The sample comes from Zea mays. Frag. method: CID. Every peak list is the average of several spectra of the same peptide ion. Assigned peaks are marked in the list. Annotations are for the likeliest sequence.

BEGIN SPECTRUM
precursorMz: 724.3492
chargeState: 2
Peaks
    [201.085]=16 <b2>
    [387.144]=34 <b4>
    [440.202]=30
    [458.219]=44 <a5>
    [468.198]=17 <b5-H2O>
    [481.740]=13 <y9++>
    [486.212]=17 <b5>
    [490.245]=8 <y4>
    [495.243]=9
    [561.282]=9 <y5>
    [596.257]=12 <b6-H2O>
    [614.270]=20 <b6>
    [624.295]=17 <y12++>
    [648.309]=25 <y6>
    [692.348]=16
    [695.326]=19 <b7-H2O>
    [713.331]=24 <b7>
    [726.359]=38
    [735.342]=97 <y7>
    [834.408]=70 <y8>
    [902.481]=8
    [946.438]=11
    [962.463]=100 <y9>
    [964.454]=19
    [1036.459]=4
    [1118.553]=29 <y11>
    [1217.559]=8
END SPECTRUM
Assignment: EAEGVQVSSADVEK [99%]
Mods: none
Chemical formula: C59H98N16O26
Calculated mass: 1446.6838 Da
Cleavages seen: 9 of 13